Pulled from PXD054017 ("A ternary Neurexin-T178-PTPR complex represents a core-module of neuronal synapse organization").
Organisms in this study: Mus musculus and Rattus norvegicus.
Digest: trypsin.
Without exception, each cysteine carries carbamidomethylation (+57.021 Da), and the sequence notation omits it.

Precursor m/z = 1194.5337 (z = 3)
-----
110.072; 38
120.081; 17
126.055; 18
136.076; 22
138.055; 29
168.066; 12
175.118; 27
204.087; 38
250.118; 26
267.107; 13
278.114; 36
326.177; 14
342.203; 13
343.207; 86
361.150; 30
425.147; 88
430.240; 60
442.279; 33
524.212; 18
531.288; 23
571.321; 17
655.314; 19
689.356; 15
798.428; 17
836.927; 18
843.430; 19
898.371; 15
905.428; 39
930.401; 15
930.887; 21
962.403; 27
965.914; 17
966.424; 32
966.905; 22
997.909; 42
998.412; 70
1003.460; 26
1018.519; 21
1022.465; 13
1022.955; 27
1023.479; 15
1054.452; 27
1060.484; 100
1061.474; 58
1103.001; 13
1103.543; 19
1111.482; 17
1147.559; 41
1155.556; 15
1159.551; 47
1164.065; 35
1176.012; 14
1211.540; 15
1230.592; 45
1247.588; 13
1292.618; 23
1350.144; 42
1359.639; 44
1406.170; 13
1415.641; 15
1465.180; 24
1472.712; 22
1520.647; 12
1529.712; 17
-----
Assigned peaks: 175.118 [y(1) +R] | 343.207 [y(3) +PA] | 442.279 [y(4) +V] | 571.321 [y(5) +E] | 843.430 [y(8) +GNT] | 1003.460 [y(9) +C] | 1060.484 [y(10) +G] | 1159.551 [y(11) +V] | 1230.592 [y(12) +A] | 1359.639 [y(13) +E] | 1472.712 [y(14) +L] | 905.428 [y(17)(2+) +E[Cation:Al]AL] | 1147.559 [y(21)(2+)] | 1529.712 [y(27)(2+)] | 278.114 [b(2) +NY] | 425.147 [b(3) +M[Oxidation]] | 524.212 [b(4) +V] | 326.177 [y(3)-17] | 361.150 [b(3)-64] | 1103.001 [b(18)-18(2+)] | 250.118 [a(2)] | 110.072 [imm. H] | 120.081 [imm. F] | 136.076 [imm. Y]
Best candidate: NYM[Oxidation]VQTEDQYSFIHEALLEAVGCGNTEVPAR with an aluminium ion in place of three protons (+23.958 Da); the site is not settled
ID confidence: 90%
Also possible: -
Observed mass: 3580.579 Da